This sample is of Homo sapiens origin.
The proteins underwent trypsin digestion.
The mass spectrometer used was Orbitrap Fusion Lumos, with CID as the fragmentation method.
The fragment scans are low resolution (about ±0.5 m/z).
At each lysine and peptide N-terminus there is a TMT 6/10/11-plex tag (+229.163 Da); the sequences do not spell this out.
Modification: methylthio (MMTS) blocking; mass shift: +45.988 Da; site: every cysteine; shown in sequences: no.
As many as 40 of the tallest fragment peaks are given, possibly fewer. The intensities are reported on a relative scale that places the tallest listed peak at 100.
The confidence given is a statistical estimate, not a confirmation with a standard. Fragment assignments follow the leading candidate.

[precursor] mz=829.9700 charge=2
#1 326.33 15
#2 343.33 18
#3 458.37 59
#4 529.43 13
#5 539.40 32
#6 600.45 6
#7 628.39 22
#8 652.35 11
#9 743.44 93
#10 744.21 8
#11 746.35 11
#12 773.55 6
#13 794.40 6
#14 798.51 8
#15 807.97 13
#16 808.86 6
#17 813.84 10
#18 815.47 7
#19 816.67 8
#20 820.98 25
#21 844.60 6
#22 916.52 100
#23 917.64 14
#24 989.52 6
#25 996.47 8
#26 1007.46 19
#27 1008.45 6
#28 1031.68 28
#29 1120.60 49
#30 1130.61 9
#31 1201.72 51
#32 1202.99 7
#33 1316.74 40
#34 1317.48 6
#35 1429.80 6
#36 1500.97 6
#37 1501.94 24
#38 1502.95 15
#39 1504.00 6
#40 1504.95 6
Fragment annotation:
y8: 916.52
b5: 743.44
b2: 458.37
y11: 1201.72
b8: 1120.60
y12: 1316.74
y5: 539.40
y9: 1031.68
parent-H2O++: 820.98
b4: 628.39
b7: 1007.46
b1 or y3: 343.33
y8 isotope: 917.64
b3: 529.43
y6: 652.35
y10: 1130.61
y7-NH3: 798.51
y7: 815.47
b7-H2O: 989.52
a4: 600.45
b6: 844.60
b7 isotope: 1008.45
Best hit: LDAVDTYIPVPAR
Chance of being right: 0.99
Alternative assignments: none found
Mods: only the fixed ones | Formula: C73[13C]4H124N17[15N]O22 | Share of listed intensity explained: 79% | Species: Homo sapiens | Neutral mass: 1657.925 Da | Order not shown by the fragments: P9-R13